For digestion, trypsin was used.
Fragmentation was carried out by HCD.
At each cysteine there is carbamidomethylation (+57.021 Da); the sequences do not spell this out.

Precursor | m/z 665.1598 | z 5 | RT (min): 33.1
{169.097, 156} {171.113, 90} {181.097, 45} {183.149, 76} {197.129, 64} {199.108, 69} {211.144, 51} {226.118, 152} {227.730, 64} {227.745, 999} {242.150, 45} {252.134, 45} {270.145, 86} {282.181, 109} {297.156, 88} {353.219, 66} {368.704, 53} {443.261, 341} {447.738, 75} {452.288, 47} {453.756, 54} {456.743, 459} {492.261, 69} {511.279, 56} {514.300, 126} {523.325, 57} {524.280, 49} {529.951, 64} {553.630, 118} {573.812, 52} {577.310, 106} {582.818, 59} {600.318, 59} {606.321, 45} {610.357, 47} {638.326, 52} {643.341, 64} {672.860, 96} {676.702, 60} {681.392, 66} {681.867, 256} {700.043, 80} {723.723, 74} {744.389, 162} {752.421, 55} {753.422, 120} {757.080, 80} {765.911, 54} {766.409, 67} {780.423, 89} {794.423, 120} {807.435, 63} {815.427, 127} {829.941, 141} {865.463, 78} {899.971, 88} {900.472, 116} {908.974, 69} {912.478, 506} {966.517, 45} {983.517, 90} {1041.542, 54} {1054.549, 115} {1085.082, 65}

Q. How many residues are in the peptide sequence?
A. The peptide has 36 residues.

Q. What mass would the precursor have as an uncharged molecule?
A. It comes to 3320.763 Da, via (m/z − 1.00728) × 5.

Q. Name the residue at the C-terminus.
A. Lysine (K)

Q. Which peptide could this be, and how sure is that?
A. VPATSKPSPTPTPTPAGAASPLAAVAAPATEAPQAK (near certain)

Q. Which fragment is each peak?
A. 169.097 internal-PA | 171.113 internal-AV | 181.097 internal-PT-18 | 183.149 internal-PL-28 | 197.129 b2 | 199.108 internal-PT | 211.144 internal-PL | 226.118 internal-PQ | 242.150 internal-AAV | 252.134 internal-PAT-18 | 270.145 internal-PAT | 282.181 internal-PLA | 297.156 internal-APQ | 353.219 internal-PLAA | 443.261 y4 | 447.738 y9-18^2 | 452.288 internal-PLAAV | 456.743 y9^2 | 492.261 y10^2 | 514.300 y5 | 523.325 internal-PLAAVA | 573.812 b12-18^2 | 577.310 y12^2 | 582.818 b12^2 | 643.341 y6 | 672.860 b14-18^2 | 681.392 b7 | 681.867 b14^2 | 744.389 y7 | 753.422 y16^2 | 765.911 b16^2 | 766.409 b16^2 iso1 | 794.423 b17^2 | 815.427 y8 | 829.941 b18^2 | 899.971 b20-18^2 | 900.472 b20-18^2 iso1 | 908.974 b20^2 | 912.478 y9 | 966.517 b10 | 983.517 y10 | 1054.549 y11 | 1085.082 b24^2

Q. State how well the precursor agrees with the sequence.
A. We calculate m/z 665.1596, so the error is +0.3 ppm.

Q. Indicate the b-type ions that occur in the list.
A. b2, b7, b10, b12, b14, b16, b17, b18, b20 and b24.